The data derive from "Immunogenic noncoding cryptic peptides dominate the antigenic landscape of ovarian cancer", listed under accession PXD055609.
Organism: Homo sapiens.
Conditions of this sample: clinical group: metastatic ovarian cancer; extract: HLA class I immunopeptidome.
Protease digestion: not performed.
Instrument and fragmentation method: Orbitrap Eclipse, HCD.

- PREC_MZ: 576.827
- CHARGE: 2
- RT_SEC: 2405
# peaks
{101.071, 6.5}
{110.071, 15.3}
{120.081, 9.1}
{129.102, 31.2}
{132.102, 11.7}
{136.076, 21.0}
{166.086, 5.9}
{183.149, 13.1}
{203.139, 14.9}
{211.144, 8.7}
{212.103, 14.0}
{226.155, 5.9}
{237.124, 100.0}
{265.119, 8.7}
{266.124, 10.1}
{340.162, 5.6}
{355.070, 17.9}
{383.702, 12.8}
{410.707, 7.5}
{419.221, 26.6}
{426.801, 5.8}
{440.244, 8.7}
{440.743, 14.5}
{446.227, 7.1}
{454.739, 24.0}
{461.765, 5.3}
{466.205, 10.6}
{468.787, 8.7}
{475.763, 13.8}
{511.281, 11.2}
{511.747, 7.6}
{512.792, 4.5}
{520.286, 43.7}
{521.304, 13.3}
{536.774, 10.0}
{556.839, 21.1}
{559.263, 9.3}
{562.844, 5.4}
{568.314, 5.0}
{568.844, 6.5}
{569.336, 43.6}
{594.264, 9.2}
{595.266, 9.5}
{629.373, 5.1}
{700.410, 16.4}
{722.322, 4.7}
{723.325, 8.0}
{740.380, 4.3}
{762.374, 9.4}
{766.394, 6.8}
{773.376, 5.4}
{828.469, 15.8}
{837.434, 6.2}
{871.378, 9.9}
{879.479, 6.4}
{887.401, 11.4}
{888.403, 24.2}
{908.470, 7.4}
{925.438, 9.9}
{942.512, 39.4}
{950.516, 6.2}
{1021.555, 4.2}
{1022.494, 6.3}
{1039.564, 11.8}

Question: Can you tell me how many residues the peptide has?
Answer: It has 11 residues.

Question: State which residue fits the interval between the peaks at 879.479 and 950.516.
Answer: The gap equals 71.037 and corresponds to alanine (A), which has a residue mass of 71.037.

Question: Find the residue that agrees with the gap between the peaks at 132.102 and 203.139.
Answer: The separation is 71.037, consistent with alanine (A) at residue mass 71.037.

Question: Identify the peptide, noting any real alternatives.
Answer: LPNQARAQAAL
P(correct): 0.99

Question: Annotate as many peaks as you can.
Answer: y1 = 132.102, y2 = 203.139, y6 = 629.373, y7 = 700.410, y8 = 828.469, y9 = 942.512, y10 = 1039.564, y10++ = 520.286, b2 = 211.144, b8 = 879.479, b8++ = 440.244, b9 = 950.516, b9++ = 475.763, b10 = 1021.555, b10++ = 511.281, a2 = 183.149, precursor-NH3++ = 568.314, PNQ internal = 340.162, immonium Q = 101.071